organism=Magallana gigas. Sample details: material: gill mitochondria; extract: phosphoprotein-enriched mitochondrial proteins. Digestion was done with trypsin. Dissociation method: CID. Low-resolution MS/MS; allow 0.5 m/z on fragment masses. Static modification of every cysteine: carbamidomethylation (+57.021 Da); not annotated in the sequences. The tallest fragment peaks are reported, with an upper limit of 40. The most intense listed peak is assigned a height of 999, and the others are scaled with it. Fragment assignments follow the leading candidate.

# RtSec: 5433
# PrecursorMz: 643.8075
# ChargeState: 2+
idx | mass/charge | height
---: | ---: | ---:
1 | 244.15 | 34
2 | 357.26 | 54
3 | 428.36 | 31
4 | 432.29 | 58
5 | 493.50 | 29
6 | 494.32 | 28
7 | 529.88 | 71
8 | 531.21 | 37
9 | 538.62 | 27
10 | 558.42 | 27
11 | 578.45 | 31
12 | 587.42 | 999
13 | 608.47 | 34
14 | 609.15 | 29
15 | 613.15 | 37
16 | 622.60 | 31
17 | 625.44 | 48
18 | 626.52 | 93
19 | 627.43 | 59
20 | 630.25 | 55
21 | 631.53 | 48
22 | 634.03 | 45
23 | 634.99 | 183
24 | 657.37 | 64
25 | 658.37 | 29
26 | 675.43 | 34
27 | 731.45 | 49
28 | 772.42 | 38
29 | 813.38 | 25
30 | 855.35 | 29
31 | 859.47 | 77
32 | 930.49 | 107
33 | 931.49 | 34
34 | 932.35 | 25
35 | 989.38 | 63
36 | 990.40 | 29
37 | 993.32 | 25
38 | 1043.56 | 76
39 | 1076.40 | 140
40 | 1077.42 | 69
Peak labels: 494.32 -> y4, 657.37 -> y5 +Y, 772.42 -> y6 +D, 989.38 -> y8 +GC, 1076.40 -> y9 +S, 587.42 -> y10 2+ +P, 630.25 -> b6, 993.32 -> b9 +YSL, 634.99 -> precursor-H2O 2+, 658.37 -> y5 M+1, 990.40 -> y8 M+1, 1077.42 -> y9 M+1
What it could be:
1. LPSGCDYSLFK, near certain
Formula: C58H87N13O18S
Bonds covered: 7 of 10